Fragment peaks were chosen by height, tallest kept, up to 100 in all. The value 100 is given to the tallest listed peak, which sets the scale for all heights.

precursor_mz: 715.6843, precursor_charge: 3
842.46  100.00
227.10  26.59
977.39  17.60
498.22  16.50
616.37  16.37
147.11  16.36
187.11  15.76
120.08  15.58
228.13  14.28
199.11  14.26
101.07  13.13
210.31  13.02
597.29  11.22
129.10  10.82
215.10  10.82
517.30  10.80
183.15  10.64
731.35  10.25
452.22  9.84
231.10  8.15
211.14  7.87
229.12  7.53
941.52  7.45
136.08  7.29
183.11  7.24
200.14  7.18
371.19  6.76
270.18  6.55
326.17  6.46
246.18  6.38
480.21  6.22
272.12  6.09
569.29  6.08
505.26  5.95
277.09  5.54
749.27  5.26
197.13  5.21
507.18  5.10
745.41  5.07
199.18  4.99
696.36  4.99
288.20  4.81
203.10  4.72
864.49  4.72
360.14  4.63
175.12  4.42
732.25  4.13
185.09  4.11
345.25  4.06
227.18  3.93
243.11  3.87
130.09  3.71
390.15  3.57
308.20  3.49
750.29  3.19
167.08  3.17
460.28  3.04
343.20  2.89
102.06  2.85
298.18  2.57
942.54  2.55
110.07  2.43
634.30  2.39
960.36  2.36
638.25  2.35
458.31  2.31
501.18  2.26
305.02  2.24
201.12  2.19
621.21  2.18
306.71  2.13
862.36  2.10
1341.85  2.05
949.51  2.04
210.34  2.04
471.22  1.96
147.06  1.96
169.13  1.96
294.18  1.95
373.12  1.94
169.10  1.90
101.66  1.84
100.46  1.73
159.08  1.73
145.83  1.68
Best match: TEEM(ox)NQIDVQVPEVGDVVK - 99%
Modified residues: oxidation on M4
Theoretical neutral mass: 2144.0307 Da
Mass error: +0.2 ppm
Assigned peaks:
y1	147.11
y2	246.18
y3	345.25
y4	460.28
y5	517.30
y6	616.37
y7	745.41
y8	842.46
y9	941.52
b2	231.10
b3	360.14
b4	507.18
b5	621.21
b6	749.27
b7	862.36
b8	977.39
y1-H2O	129.10
y1-NH3	130.09
b6-NH3	732.25
b8-NH3	960.36
a2	203.10
int VGD	272.12
int VPE	326.17
int VGDV	371.19
int M(ox)NQ	390.15
int NQID	471.22
int PEVGD	498.22
int PEVGDV	597.29
imm. Q	101.07
imm. E	102.06

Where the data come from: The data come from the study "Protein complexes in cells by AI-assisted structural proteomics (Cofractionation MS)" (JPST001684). Sample origin: Bacillus subtilis subsp. subtilis str. 168. Experimental condition: strain: 168. The proteins underwent trypsin digestion. Instrument of acquisition: Q Exactive.